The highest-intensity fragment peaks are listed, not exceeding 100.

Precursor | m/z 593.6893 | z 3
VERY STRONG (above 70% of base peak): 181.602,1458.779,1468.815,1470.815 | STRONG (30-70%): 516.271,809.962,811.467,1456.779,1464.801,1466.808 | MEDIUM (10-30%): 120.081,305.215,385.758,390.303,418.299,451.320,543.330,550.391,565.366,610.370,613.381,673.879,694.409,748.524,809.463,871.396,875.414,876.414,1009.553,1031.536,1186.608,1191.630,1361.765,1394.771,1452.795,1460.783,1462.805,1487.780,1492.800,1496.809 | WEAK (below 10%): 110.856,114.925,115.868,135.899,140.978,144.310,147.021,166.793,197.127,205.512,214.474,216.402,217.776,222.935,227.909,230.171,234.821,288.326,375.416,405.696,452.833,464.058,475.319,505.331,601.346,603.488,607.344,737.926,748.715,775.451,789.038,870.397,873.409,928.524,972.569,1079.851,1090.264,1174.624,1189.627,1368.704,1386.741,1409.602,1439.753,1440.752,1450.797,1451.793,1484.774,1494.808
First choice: [TMTpro]-LFEISDVVVK[TMTpro] and a sodium ion in place of a proton (+21.982 Da), position not fixed by the fragments, probability 40%; alternatively something unlisted, probability 60%
Measured neutral mass: 1778.046 Da
Fragment matches: imm. F 120.081 | whole tag 305.215 | a1 390.303 | b1 418.299 | y1 451.320 | y7 2+ 543.330 | y2 550.391 | b2 565.366 | b3 694.409 | y4 748.524 | y6 972.569 | b6 1031.536 | y9 1361.765

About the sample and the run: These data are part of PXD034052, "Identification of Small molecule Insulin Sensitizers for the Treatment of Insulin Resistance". Source organism: Mus musculus. The study develops a luminescence-based high-throughput assay for GLUT4 translocation and identifies a small-molecule insulin sensitizer that acts through Unc119 proteins, independently of PPAR. Proteomics samples were TMTpro 16-plex labelled, pooled and fractionated, so each run holds a mix of conditions. Recorded for this sample: multiplex: pooled TMTpro-16plex channels of mixed experimental conditions. The peptides result from digestion with trypsin. These are HCD spectra acquired on Orbitrap Eclipse.